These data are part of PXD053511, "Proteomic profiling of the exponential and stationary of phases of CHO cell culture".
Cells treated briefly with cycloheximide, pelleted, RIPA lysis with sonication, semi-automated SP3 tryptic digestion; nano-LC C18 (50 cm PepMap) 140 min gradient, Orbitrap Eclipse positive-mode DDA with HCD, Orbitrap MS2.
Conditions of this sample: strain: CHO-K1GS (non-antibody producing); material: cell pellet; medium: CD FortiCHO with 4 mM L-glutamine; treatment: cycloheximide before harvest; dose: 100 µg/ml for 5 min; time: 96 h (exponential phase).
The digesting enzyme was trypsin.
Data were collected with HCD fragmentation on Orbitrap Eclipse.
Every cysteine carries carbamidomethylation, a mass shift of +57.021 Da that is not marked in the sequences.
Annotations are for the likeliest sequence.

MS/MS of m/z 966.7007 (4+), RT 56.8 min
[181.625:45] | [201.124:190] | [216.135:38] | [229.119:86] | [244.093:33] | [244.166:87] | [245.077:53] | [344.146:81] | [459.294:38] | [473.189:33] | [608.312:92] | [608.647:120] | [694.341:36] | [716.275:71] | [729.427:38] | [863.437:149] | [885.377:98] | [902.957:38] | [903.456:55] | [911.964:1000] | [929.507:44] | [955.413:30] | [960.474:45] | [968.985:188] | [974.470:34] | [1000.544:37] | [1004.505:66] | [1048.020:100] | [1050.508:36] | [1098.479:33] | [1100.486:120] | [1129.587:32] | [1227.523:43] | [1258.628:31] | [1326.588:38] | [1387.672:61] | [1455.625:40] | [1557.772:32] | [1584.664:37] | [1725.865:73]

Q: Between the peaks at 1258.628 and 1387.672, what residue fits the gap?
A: Measured gap 129.044 versus residue mass 129.043: a match to glutamate (E).

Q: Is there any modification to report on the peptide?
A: No, there is none to report.

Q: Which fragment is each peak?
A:
mz,ion
244.166,y2
459.294,y4
729.427,y7
929.507,y9
1000.544,y10
1129.587,y11
1258.628,y12
1387.672,y13
694.341,y13²⁺
1557.772,y15
1725.865,y17
863.437,y17²⁺
911.964,y18²⁺
608.312,y18³⁺
968.985,y19²⁺
1004.505,y20²⁺
1048.020,y21²⁺
229.119,b2
344.146,b3
473.189,b4
716.275,b6
1100.486,b9
1326.588,b11
1455.625,b12
1584.664,b13
885.377,b15²⁺
902.957,y18-H2O²⁺
903.456,y18-NH3²⁺
960.474,y19-NH3²⁺
955.413,b17-H2O²⁺
201.124,a2
216.135,int(SK)
244.093,int(EN)
245.077,int(DE)
608.647,y18³⁺ iso1

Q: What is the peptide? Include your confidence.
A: DLDENEVERPEEENASANPPAGIEEEAAENGVSKPK
Confidence in the match: very strong

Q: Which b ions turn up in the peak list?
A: b2, b3, b4, b6, b9, b11, b12, b13 and b15.

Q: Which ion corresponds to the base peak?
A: The ion at m/z 911.964 is y18²⁺, corresponding to the last 18 residues (PPAGIEEEAAENGVSKPK), charge 2+.